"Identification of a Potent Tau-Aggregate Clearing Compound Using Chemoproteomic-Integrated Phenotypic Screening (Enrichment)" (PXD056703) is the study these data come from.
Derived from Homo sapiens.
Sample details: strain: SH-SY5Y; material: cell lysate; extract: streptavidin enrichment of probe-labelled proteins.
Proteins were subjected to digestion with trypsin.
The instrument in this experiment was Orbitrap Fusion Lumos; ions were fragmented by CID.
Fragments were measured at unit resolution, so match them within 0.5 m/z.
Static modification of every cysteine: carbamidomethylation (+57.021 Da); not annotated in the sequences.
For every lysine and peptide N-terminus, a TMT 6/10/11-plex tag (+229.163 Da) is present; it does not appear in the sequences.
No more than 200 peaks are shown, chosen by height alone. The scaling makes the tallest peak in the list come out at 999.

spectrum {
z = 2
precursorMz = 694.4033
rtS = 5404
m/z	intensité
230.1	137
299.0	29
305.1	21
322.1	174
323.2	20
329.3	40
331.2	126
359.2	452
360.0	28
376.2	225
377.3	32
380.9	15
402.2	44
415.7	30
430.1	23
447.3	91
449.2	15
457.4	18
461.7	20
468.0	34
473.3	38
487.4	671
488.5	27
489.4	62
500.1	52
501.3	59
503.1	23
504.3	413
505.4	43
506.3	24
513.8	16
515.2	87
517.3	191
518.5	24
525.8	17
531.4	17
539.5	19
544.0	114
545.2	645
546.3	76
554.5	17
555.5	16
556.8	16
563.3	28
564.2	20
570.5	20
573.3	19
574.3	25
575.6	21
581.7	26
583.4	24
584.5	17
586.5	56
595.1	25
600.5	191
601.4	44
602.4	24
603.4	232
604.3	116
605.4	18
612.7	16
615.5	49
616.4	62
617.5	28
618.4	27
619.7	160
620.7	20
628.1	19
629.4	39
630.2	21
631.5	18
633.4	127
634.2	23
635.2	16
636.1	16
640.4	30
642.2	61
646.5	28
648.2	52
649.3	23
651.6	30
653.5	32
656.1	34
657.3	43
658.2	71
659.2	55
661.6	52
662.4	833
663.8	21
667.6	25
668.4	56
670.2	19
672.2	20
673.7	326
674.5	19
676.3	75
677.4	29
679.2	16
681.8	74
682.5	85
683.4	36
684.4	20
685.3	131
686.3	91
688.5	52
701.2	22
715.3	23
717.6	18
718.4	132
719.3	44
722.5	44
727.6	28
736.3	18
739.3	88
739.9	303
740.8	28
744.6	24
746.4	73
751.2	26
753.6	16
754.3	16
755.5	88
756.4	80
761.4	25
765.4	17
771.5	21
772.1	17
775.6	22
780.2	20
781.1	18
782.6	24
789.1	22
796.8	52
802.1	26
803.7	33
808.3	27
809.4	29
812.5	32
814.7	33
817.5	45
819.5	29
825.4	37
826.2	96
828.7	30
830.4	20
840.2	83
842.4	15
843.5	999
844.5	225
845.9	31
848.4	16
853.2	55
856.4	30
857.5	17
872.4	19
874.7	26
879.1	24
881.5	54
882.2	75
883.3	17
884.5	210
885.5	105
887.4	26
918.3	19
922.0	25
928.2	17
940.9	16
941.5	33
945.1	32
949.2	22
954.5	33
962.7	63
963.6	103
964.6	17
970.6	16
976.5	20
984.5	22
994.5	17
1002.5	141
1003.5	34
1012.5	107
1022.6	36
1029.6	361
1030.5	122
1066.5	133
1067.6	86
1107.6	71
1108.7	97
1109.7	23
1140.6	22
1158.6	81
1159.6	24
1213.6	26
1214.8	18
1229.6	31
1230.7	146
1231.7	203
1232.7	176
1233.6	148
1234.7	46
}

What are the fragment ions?
331.2 a1+, 359.2 b1+, 360.0 b1+ 13C, 376.2 y1+, 377.3 y1+ 13C, 447.3 y2+, 504.3 y3+, 505.4 y3+ 13C, 515.2 y7++, 517.3 a2+, 545.2 b2+, 546.3 b2+ 13C, 633.4 y4+, 634.2 y4+ 13C, 685.3 precursor-H2O++, 755.5 b4+, 843.5 y6+, 844.5 y6+ 13C, 884.5 b5+, 885.5 b5+ 13C, 941.5 b6+, 1012.5 b7+, 1029.6 y7+, 1030.5 y7+ 13C

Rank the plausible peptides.
EWPLEGAK, high, 99%